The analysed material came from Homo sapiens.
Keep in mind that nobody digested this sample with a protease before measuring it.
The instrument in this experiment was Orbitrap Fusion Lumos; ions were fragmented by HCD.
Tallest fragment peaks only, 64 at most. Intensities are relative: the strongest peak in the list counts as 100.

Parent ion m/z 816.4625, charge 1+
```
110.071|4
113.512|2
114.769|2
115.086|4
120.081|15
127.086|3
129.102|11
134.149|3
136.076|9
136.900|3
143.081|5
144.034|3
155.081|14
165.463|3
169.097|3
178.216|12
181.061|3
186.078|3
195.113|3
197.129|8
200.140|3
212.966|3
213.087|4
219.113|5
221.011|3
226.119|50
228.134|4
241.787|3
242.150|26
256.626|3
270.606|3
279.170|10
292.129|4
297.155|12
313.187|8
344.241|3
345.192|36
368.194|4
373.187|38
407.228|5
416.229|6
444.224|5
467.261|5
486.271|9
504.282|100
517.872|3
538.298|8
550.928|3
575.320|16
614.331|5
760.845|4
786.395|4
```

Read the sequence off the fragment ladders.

With m/z 816.4625 and charge 1+, the precursor has a neutral mass of 815.455 Da.

y series, reading in from the C-terminus, initial value water plus a proton (19.018):
y2 279.170: +260.152 = a mass that would fit F + L/I
y? 407.228: +128.058 = a mass that would fit Q, or A + G
y? 504.282: +97.054 = P
y? 575.320: +71.038 = A
From the last y ion to the intact peptide (MH+): 241.14 = a mass that would fit L/I + Q

The b series goes from the N-terminus, and its starting value is a proton (1.007):
b2 143.081: +142.074 = a gap consistent with A + A
b3 242.150: +99.069 = V
b4 313.187: +71.037 = A
b6 467.261: +154.074 = a mass that would fit G + P
b7 538.298: +71.037 = A
End of the b ladder to MH+ - H2O: 260.15 = a mass that would fit F + L/I

b 467.261 plus y 407.228 differs from the neutral mass plus two protons by 57.02 = G

From these steps alone: <142.074>VAPGA<260.152>.

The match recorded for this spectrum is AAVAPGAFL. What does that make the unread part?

AA weighs 142.074, for the gap of 142.074.
FL weighs 260.152, for the gap of 260.152.
Total: 815.454 Da calculated, 815.455 Da from the precursor.

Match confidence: confident
Interpreted peaks:
- 279.170: y2
- 407.228: y4
- 504.282: y5
- 575.320: y6
- 143.081: b2
- 242.150: b3
- 313.187: b4
- 467.261: b6
- 538.298: b7
- 115.086: a2
- 226.119: internal APG
- 297.155: internal APGA
- 373.187: internal PGAF
- 120.081: F immonium